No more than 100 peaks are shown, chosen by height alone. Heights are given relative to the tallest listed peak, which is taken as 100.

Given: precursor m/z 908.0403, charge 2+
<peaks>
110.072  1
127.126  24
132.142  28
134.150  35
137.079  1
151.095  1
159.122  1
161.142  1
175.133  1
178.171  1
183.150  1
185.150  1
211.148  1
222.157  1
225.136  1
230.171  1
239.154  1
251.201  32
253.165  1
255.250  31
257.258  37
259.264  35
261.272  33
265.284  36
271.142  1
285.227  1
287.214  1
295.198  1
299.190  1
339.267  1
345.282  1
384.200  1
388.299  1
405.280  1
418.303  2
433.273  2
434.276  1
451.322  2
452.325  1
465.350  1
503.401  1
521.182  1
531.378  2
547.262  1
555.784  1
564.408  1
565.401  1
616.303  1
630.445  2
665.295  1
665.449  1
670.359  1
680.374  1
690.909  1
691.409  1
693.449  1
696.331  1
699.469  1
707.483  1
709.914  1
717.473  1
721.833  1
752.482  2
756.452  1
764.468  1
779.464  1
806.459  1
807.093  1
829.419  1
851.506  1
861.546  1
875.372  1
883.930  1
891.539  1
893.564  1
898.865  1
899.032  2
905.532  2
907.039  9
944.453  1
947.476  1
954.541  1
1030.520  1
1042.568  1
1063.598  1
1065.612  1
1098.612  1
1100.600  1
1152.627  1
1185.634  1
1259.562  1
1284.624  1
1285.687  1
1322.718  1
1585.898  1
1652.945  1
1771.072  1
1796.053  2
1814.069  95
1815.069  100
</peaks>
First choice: [+304.2071]-LLVSGSSDSTLK[+304.2071], 90%
Molecular formula: C67[13C]14H141N15[15N]4O26; Precursor error: +0.8 ppm; Observed mass: 1814.066 Da
Explained peaks:
- prec, 1815.069
- reporter, 134.150
- reporter, 132.142
- reporter, 127.126
- b3, 630.445
- b1, 418.303
- b2, 531.378
- y4, 752.482
- y1, 451.322
- prec-H2O 2+, 899.032
- y6, 954.541
- y9, 1185.634
- b8, 1063.598
- y8, 1098.612
- b4, 717.473
- y1 isotope, 452.325
- b6, 861.546
- y2, 564.408
- y3, 665.449
- b4-H2O, 699.469

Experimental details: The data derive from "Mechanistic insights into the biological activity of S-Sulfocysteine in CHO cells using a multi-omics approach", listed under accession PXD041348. In terms of species, the sample is from Cricetulus griseus. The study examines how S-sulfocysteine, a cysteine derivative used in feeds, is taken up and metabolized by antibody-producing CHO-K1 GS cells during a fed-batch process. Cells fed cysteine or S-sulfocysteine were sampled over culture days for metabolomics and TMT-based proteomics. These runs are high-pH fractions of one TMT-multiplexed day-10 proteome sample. Sample conditions: run type: fraction series; strain: CHO-K1 GS; material: cells; extract: tryptic peptides, high pH reversed-phase fraction; fraction: fraction 3. The protease here was trypsin. The experiment used timsTOF Pro as its mass spectrometer.